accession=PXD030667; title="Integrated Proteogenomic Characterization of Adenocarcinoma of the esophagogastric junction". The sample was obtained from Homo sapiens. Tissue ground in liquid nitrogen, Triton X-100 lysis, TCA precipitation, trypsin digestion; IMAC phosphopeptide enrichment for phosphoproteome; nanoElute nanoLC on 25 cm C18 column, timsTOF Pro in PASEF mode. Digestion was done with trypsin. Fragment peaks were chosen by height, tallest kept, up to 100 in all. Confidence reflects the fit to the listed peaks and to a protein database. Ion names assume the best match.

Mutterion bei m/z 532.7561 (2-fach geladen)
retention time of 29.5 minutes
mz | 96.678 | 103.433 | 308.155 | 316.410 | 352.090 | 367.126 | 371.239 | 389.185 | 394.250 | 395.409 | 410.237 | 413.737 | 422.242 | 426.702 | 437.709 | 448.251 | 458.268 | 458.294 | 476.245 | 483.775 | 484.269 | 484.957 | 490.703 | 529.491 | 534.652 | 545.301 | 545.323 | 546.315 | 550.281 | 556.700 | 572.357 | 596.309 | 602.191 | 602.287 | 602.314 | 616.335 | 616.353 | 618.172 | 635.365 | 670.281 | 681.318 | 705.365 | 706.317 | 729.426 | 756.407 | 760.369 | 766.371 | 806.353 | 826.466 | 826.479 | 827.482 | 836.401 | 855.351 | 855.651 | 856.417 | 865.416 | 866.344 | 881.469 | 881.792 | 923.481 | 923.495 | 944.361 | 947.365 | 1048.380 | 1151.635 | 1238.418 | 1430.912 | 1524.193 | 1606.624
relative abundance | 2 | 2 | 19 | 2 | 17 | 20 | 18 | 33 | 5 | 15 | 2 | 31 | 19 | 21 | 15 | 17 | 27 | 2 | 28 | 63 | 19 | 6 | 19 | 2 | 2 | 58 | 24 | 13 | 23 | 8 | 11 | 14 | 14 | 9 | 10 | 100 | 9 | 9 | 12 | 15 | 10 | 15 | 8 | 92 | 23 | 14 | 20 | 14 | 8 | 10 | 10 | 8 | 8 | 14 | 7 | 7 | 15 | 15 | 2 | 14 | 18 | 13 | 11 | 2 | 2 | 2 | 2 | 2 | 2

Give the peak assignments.
y3 +PVR: 371.239
y4 +S: 458.268
y5 +S: 545.301
y6 +A: 616.335
y7 +L: 729.426
y8 +P: 826.479
y8^2: 413.737
y9-H3PO4^2: 448.251
b5-H3PO4: 422.242
b7-H3PO4: 596.309
precursor-H3PO4^2: 483.775
y8 isotope: 827.482

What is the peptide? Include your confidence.
1) AS[+79.9663]PLASSPVR	very strong, 99%

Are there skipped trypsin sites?
No site was missed.

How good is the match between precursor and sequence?
Since the calculated m/z is 532.7604, the error works out to -8.1 ppm.

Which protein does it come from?
RanBP2-like and GRIP domain-containing protein 3 (RGPD3, A6NKT7), residues 1270 to 1279 (not unique: other genes encoding it, 4).